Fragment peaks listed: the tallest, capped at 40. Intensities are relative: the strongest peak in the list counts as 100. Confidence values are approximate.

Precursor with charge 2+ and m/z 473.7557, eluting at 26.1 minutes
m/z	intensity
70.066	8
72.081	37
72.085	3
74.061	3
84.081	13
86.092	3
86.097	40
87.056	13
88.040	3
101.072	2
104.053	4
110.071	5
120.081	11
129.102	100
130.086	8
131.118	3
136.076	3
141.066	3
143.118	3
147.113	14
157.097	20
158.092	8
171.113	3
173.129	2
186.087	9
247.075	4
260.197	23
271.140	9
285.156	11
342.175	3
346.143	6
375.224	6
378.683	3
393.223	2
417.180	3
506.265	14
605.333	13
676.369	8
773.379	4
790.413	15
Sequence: GVNAVMDLK (very high)
Mods: none; Mass error: +1.6 ppm; Share of listed intensity explained: 89%; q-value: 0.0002; Protein: ABC transporter, substrate-binding protein, family 3 (ANACAC_03043, B0MHT1); Protein's organism: Anaerostipes caccae; Order not shown by the fragments: G1-V2
What each peak is:
ion	m/z
imm(V)	72.081
imm(K-NH3)	84.081
imm(L/I)	86.097
imm(N)	87.056
imm(D)	88.040
imm(M)	104.053
a2	129.102
y1-NH3	130.086
int. AV-CO	143.118
y1	147.113
b2	157.097
int. NA-CO	158.092
int. AV	171.113
int. NA	186.087
int. MD	247.075
y2	260.197
b3	271.140
int. VNA	285.156
b4	342.175
int. VMD	346.143
y3	375.224
int. AVMD	417.180
y4	506.265
y5	605.333
y6	676.369
y7-NH3	773.379
y7	790.413

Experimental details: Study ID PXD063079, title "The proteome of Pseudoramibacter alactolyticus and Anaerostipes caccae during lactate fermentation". Species in the dataset: Anaerostipes caccae and Pseudoramibacter alactolyticus. Recorded for this sample: material: cells; time: mid-exponential phase. Digest: trypsin. Fragment spectra were generated by HCD and measured on Q Exactive.